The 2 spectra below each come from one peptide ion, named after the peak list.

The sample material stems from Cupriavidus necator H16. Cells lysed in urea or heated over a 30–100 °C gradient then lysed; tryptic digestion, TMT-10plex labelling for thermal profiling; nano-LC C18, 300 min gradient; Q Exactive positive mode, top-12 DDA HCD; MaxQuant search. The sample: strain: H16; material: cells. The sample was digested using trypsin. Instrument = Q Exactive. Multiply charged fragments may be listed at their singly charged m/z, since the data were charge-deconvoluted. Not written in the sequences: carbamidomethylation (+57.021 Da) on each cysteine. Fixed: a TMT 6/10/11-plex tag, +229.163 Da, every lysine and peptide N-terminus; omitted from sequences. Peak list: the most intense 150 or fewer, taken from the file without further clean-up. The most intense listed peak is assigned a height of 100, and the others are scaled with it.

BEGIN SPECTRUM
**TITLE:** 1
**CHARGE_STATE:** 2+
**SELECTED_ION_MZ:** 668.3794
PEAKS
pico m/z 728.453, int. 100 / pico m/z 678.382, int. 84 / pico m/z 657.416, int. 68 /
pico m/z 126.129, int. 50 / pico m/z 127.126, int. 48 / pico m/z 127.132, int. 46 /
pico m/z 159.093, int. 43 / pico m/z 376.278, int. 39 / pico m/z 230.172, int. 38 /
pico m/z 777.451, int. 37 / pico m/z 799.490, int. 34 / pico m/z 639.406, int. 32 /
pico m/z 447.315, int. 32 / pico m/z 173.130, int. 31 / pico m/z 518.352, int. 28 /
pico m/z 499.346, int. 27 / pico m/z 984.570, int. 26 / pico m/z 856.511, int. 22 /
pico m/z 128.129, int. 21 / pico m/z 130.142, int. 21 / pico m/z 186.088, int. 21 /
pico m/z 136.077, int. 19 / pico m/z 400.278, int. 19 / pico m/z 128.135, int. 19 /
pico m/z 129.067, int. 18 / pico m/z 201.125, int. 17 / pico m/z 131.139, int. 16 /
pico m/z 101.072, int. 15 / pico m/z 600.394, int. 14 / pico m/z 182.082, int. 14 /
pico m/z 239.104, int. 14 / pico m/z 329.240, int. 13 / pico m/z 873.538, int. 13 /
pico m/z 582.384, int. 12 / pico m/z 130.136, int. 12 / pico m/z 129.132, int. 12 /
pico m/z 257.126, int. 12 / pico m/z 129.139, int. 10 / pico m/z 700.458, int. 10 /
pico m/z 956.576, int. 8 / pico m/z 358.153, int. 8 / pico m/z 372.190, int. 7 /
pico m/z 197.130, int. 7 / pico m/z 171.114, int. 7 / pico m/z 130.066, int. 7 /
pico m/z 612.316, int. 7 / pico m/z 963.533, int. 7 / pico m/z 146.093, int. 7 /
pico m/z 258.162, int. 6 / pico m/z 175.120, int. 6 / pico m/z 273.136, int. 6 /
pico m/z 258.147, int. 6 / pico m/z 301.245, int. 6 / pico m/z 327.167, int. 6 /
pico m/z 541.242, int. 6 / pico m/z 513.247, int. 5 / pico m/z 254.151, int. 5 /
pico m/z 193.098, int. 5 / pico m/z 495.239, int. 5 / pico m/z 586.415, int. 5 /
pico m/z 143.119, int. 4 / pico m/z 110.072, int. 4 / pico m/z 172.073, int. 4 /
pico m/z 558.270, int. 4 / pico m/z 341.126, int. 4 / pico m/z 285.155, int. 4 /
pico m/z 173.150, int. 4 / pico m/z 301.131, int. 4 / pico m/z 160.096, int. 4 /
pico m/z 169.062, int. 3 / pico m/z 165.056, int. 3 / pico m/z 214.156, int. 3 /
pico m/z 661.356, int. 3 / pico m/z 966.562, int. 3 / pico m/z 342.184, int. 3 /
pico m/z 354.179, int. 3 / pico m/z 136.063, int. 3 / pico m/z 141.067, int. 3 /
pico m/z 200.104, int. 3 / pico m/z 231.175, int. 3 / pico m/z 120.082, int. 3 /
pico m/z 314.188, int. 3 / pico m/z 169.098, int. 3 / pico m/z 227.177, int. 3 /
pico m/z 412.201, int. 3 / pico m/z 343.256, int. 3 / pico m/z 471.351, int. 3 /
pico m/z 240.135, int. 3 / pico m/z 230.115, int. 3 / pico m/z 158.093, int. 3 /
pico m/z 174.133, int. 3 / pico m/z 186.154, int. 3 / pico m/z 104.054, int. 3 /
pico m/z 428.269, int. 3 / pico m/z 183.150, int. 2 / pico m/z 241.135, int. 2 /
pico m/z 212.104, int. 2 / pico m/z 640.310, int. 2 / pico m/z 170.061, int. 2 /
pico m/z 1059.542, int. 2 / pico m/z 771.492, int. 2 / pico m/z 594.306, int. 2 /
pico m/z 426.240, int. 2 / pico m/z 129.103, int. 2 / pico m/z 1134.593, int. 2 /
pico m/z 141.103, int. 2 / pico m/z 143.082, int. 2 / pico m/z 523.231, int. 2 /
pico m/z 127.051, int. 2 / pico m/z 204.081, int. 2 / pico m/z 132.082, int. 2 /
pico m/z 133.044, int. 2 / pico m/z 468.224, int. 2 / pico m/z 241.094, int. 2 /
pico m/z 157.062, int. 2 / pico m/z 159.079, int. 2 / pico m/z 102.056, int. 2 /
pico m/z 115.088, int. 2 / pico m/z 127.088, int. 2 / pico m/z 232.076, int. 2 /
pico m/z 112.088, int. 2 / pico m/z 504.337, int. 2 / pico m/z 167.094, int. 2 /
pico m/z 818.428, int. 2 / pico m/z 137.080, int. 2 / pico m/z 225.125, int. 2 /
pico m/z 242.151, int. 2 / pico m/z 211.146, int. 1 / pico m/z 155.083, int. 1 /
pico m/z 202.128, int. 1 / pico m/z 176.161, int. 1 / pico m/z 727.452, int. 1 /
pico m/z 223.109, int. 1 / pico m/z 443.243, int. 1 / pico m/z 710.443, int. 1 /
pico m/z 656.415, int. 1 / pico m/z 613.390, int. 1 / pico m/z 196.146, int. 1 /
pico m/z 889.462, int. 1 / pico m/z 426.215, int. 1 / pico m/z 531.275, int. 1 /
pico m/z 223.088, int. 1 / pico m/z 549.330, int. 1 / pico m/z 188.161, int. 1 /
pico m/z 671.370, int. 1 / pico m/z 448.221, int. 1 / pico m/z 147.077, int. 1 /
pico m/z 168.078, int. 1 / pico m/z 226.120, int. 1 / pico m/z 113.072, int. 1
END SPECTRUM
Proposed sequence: VAVTGAAGQIGY - very strong
Matched intensity: 55%
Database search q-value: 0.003
Protein: Malate dehydrogenase (mdh, Q0K8F5)
Taxon: Cupriavidus necator
Neutral mass: 1334.744 Da
Assignments: imm. Q at 101.072, reporter at 126.129, reporter at 127.126, reporter at 127.132, reporter at 128.129, reporter at 128.135, reporter at 129.132, reporter at 129.139, reporter at 130.136, reporter at 130.142, reporter at 131.139, imm. Y at 136.077, imm. Y isotope at 137.080, y1 at 182.082, internal GAA at 200.104, internal TGA-H2O at 212.104, internal TGA at 230.115, tag ion at 230.172, tag ion isotope at 231.175, y2 at 239.104, internal VTG-H2O at 240.135, internal AGQ at 257.126, internal VTG at 258.147, a1 at 301.245, b1 at 329.240, b2 at 400.278, a3 at 471.351, b3 at 499.346, b4-H2O at 582.384, b4 at 600.394, b5-H2O at 639.406, b5 at 657.416, a6 at 700.458, b6-H2O at 710.443, b6 at 728.453, a7 at 771.492, b7 at 799.490, b8 at 856.511, a9 at 956.576, b9-H2O at 966.562, b9 at 984.570

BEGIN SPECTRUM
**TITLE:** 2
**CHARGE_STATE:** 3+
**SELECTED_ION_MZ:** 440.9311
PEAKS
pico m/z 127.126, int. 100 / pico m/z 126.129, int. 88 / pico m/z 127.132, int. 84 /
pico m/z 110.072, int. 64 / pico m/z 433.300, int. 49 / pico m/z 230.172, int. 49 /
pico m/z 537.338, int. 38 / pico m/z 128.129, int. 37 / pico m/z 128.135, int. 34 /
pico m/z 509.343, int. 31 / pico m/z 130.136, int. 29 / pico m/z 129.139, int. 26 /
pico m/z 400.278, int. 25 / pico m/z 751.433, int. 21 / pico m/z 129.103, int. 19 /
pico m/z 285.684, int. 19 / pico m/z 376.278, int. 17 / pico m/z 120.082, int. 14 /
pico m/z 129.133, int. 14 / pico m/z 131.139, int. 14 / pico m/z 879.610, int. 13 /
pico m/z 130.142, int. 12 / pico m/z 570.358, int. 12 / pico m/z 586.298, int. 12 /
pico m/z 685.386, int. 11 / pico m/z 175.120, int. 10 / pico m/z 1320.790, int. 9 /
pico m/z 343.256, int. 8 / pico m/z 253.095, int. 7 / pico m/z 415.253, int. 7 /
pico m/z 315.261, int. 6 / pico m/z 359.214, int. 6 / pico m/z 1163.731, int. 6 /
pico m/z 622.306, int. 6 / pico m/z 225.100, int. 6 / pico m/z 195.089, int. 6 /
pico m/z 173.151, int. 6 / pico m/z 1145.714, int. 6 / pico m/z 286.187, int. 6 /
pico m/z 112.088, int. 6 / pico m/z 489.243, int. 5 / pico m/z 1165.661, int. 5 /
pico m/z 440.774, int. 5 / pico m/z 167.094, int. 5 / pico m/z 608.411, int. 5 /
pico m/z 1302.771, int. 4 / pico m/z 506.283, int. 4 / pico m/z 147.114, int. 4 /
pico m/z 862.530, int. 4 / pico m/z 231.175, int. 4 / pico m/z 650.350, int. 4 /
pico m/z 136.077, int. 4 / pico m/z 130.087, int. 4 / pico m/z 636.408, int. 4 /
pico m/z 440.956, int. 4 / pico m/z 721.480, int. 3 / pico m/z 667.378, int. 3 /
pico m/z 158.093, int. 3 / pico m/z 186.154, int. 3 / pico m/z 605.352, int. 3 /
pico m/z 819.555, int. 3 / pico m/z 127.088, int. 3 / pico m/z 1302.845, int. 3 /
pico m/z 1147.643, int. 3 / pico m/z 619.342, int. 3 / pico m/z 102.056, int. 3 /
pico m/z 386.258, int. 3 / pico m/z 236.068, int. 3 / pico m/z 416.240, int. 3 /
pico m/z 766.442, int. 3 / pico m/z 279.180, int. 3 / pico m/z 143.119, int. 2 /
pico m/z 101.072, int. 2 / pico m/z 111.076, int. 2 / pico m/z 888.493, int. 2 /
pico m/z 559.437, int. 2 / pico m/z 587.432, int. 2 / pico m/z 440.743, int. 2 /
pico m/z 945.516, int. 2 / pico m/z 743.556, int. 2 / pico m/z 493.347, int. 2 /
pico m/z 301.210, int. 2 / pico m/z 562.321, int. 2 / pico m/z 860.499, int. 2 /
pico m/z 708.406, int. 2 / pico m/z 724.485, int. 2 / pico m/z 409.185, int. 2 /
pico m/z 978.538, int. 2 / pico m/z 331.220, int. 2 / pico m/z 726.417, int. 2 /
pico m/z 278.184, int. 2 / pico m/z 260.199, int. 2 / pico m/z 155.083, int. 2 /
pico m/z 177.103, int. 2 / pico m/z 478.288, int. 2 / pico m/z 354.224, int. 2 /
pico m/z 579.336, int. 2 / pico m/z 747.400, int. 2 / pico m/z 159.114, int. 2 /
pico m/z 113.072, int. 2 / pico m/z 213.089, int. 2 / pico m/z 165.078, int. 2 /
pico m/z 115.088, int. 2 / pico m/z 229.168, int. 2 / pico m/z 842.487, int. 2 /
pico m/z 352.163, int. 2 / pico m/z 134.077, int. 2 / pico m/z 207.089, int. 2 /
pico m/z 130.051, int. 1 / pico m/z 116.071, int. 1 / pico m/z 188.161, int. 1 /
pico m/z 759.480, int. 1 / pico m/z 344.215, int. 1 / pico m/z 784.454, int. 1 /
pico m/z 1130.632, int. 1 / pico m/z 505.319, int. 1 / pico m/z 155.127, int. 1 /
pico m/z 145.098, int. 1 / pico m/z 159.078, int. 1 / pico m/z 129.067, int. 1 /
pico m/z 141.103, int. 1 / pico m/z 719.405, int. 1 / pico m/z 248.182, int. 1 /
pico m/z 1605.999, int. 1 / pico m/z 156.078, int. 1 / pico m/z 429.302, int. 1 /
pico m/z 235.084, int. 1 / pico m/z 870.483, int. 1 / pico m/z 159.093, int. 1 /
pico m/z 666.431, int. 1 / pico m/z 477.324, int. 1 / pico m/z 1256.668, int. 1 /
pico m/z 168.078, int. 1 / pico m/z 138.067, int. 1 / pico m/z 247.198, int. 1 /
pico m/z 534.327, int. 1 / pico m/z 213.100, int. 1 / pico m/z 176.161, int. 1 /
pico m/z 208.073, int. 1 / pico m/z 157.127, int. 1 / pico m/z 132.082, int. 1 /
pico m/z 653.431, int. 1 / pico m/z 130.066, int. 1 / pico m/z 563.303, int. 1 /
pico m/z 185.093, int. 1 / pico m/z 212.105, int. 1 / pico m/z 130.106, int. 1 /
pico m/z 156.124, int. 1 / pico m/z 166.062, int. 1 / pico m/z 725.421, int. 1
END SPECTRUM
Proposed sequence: IGHVDHGK - very strong
Matched intensity: 74%
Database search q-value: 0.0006
Protein: Elongation factor Tu (tuf1, Q0K5Z9)
Taxon: Cupriavidus necator
Neutral mass: 1319.771 Da
Assignments: imm. H at 110.072, imm. H isotope at 111.076, reporter at 126.129, reporter at 127.126, reporter at 127.132, reporter at 128.129, reporter at 128.135, reporter at 129.133, reporter at 129.139, reporter at 130.136, reporter at 130.142, reporter at 131.139, internal GH-CO at 167.094, internal GH at 195.089, internal DH-CO at 225.100, tag ion at 230.172, tag ion isotope at 231.175, internal DH at 253.095, y3 2+ at 285.684, y3 2+ isotope at 286.187, a1 at 315.261, b1 at 343.256, internal HVD at 352.163, y1 at 376.278, b2 at 400.278, internal GHVD at 409.185, y2 at 433.300, a3 at 509.343, b3 at 537.338, y3 at 570.358, a4 at 608.411, b4 at 636.408, y4-H2O at 667.378, y4 at 685.386, b5 at 751.433, y5-H2O at 766.442, y5 at 784.454, a6 at 860.499, b6-H2O at 870.483, b6 at 888.493, b7 at 945.516, y7 at 978.538, precursor at 1320.790